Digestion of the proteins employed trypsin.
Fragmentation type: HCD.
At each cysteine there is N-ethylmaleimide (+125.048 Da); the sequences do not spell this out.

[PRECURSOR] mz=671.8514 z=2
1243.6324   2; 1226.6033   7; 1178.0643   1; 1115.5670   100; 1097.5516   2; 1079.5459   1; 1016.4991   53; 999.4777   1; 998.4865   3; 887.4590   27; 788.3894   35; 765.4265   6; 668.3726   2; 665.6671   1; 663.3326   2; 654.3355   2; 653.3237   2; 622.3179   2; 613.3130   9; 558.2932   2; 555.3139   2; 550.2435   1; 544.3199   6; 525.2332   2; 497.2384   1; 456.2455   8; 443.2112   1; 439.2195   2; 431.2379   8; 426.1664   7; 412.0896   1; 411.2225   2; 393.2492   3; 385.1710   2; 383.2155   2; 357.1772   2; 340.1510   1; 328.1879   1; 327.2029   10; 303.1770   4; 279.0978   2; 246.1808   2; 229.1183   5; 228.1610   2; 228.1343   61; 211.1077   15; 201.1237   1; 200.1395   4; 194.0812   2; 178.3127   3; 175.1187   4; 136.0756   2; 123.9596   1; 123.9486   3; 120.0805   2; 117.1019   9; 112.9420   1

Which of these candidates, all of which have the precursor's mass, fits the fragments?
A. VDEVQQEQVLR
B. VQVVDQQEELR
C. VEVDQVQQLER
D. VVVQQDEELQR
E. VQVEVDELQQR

It is E, VQVEVDELQQR. Matched fragment ions of the b and y series: 4 for A, 8 for B, 6 for C, 4 for D and 15 for E.

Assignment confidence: 99%
What each peak is:
175.1187 y1
200.1395 a2
201.1237 int(VE-CO)
211.1077 b2-NH3
228.1343 b2
229.1183 int(VE)
303.1770 y2
327.2029 b3
328.1879 int(VEV)
357.1772 int(QVE)
431.2379 y3
439.2195 b4-NH3
443.2112 int(VEVD)
456.2455 b4
544.3199 y4
555.3139 b5
558.2932 y9(2+)
613.3130 y10-H2O(2+)
622.3179 y10(2+)
663.3326 precursor-NH3(2+)
788.3894 y6
887.4590 y7
998.4865 y8-H2O
999.4777 y8-NH3
1016.4991 y8
1097.5516 y9-H2O
1115.5670 y9
1226.6033 y10-NH3
1243.6324 y10